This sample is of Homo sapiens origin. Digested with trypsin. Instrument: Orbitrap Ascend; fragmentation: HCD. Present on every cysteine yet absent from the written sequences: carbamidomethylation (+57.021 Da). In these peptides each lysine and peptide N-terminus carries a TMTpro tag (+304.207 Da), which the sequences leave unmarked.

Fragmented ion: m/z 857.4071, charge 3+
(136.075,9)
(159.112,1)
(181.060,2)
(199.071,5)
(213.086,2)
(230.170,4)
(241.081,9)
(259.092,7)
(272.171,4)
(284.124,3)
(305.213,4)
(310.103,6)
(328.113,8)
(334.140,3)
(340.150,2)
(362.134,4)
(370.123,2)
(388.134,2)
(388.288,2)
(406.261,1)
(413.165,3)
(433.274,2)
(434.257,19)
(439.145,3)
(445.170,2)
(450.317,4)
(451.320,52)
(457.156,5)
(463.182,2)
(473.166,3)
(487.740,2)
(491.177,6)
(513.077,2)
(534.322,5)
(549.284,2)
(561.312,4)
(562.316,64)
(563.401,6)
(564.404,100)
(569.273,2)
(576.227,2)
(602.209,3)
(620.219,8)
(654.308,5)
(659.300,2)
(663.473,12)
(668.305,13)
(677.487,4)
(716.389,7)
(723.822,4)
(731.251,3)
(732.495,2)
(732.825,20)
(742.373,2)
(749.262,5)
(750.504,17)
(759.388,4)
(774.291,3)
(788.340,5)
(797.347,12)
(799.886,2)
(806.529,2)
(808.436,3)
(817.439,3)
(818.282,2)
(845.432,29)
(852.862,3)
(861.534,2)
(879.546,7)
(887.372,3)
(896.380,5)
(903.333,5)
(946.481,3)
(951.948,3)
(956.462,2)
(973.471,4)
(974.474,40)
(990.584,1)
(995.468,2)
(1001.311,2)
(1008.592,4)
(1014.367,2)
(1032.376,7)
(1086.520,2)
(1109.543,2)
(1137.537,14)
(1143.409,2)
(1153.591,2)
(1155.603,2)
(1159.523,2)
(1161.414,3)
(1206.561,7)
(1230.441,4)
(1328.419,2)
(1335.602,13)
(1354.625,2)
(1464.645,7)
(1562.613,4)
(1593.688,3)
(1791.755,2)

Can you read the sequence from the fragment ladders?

Given a precursor m/z of 857.4071 and a charge of 3+, the neutral mass equals 2569.199 Da.

Beginning at water plus a proton (19.018), read the y ions from the C-terminus:
y1 451.320: +432.302 = K(+304.21)
y2 564.404: +113.084 = L/I
y3 663.473: +99.069 = V
y4 750.504: +87.031 = S
y5 879.546: +129.042 = E
y6 1008.592: +129.046 = E
Final y -> MH+: 1561.61 = a gap (residues unknown)

The b ions, taken from the N-terminus, build up from a proton (1.007):
b1 434.257: +433.250 = E with the terminal +304.21
b2 562.316: +128.059 = Q
b4 716.389: +154.073 = possibly G + P (order not shown)
b5 845.432: +129.043 = E
b6 974.474: +129.042 = E
b7 1137.537: +163.063 = Y
b? 1562.613: +425.076 = a gap (residues unknown)

Sequence with mass gaps: EQ(154.073 Da)EEY(425.076 Da)EESVLK. L stands for leucine or isoleucine, which have the same mass.

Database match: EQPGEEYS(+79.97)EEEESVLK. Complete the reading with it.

PG weighs 154.074, for the gap of 154.073.
S(+79.97)EE weighs 425.084, for the gap of 425.076.
Total: 2569.197 Da calculated, 2569.199 Da from the precursor.

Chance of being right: 0.99
Ions assigned:
* 136.075 = Imm-Y
* 241.081 = int(EE-H2O)
* 259.092 = int(EE)
* 284.124 = int(PGE)
* 305.213 = intact tag
* 370.123 = int(EEE-H2O)
* 388.134 = int(EEE)
* 406.261 = a_1
* 413.165 = int(PGEE)
* 434.257 = b_1
* 451.320 = y_1
* 534.322 = a_2
* 562.316 = b_2
* 564.404 = y_2
* 576.227 = int(PGEEY)
* 663.473 = y_3
* 716.389 = b_4
* 732.495 = y_4-H2O
* 750.504 = y_4
* 817.439 = a_5
* 845.432 = b_5
* 861.534 = y_5-H2O
* 879.546 = y_5
* 946.481 = a_6
* 956.462 = b_6-H2O
* 974.474 = b_6
* 990.584 = y_6-H2O
* 1008.592 = y_6
* 1109.543 = a_7
* 1137.537 = b_7
* 1206.561 = b_8-H3PO4
* 1335.602 = b_9-H3PO4
* 1464.645 = b_10-H3PO4
* 1562.613 = b_10
* 1593.688 = b_11-H3PO4